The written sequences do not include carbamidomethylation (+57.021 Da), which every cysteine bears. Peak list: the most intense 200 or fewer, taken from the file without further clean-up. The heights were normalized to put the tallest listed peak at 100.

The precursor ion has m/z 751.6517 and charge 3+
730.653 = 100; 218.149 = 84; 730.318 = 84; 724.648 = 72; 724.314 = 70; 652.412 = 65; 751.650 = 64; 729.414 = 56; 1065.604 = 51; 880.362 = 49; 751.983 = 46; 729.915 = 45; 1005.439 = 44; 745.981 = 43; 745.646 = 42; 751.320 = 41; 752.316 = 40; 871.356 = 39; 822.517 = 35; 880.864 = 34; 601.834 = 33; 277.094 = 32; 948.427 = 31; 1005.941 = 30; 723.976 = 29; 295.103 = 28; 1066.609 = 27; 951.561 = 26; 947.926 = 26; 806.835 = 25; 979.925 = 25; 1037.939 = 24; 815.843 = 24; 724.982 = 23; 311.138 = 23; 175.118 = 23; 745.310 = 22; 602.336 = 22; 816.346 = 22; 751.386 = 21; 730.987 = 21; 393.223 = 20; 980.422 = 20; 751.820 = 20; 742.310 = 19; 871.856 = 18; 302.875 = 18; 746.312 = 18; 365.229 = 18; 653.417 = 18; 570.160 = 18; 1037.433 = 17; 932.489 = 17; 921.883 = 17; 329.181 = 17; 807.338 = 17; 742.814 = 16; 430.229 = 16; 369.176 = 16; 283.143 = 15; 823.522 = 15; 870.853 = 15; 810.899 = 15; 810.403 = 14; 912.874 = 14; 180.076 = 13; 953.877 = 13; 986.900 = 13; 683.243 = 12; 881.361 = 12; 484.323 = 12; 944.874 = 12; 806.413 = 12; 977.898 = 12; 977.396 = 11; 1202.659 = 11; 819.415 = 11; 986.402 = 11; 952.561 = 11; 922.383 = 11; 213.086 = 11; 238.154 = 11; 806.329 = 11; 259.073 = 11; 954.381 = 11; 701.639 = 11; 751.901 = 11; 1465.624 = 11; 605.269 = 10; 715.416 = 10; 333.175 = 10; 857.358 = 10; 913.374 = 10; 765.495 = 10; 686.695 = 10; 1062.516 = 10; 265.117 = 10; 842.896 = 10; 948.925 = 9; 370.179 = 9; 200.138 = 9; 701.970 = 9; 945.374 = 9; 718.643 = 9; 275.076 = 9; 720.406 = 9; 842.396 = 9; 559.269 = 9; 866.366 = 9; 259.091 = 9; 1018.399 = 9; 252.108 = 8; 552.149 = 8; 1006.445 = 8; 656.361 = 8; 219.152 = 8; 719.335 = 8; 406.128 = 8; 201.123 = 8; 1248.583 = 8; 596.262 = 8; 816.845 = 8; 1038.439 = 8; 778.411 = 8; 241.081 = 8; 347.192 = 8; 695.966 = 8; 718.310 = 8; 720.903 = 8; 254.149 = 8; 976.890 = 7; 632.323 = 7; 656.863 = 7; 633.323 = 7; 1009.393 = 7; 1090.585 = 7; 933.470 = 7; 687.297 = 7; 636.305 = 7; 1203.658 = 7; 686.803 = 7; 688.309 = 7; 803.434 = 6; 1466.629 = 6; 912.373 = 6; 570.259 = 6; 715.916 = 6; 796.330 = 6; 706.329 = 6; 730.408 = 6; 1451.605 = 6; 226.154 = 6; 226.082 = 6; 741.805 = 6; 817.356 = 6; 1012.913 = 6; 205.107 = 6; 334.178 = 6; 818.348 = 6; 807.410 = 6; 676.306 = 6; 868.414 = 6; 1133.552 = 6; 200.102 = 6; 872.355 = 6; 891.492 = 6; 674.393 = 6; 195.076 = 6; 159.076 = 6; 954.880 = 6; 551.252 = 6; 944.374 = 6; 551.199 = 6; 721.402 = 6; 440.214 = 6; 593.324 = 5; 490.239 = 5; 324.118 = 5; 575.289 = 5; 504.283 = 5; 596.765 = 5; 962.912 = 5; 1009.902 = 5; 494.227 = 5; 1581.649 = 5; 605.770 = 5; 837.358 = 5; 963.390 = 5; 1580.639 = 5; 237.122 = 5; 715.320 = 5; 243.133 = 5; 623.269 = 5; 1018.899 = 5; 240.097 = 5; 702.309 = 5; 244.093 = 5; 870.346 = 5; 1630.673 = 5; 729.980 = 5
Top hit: (ac)-HDCDLLREQYEEEM(ox)EAK [85%] / something unlisted [15%]
Modifications: acetylation on the N-terminus and oxidation on M14 | Elemental formula: C92H141N25O37S2 | Theoretical neutral mass: 2251.9362 Da | Mass error: -1.3 ppm | Bonds covered: 11 of 16 | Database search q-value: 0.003 | Measured neutral mass: 2251.933 Da | Order not fixed by the main ion series: C3-D4, R7-Q9, A16-K17
What each peak is: parent-64(3+) 13C 730.653, y2 218.149, parent-64(3+) 730.318, parent(3+) 751.650, b13(2+) 880.362, parent(3+) 13C 751.983, y16-64(2+) 1005.439, parent-18(3+) 13C 745.981, parent-18(3+) 745.646, parent(3+) 13C2 752.316, b13-18(2+) 871.356, b13(2+) 13C 880.864, b2-18 277.094, y15-64(2+) 13C 948.427, y16-64(2+) 13C 1005.941, b2 295.103, y15-64(2+) 947.926, b12-18(2+) 806.835, y15(2+) 979.925, y16(2+) 13C 1037.939, b12(2+) 815.843, b12(2+) 13C 816.346, parent-64(3+) 13C2 730.987, y8-64 980.422, b11-18(2+) 742.310, b13-18(2+) 13C 871.856, parent-18(3+) 13C2 746.312, b4 570.160, y16(2+) 1037.433, y3-18 329.181, b12-18(2+) 13C 807.338, b11-18(2+) 13C 742.814, y4-64 430.229, b1 180.076, b14(2+) 953.877, b5 683.243, b13(2+) 13C2 881.361, b14-18(2+) 944.874, b14(2+) 13C 954.381, b9(2+) 605.269, y13(2+) 13C 842.896, y15-64(2+) 13C2 948.925, y2-18 200.138, b14-18(2+) 13C 945.374, y13(2+) 842.396, y5-64 559.269, b15(2+) 1018.399, b4-18 552.149, y16-64(2+) 13C2 1006.445, y2 13C 219.152, internal-EEM(ox) 406.128, y2-17 201.123, b9-18(2+) 596.262, b12(2+) 13C2 816.845, y16(2+) 13C2 1038.439, y3 347.192, b15-18(2+) 1009.393, b10(2+) 686.803, y6-64 688.309, b6 796.330, y7-64 817.356, b13-18(2+) 13C2 872.355, b14(2+) 13C2 954.880, internal-YEEE 551.199, b9-18(2+) 13C 596.765, b15-18(2+) 13C 1009.902, y4 494.227, b9(2+) 13C 605.770, y5 623.269, b15(2+) 13C 1018.899, b12 1630.673

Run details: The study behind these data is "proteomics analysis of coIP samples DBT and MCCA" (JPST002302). The sample is from Mus musculus. The sample: genotype: wild type; treatment: anti-MCCA antibody pull-down. Protease used: trypsin. The peptide ions were fragmented by HCD; the mass spectrometer was Q Exactive.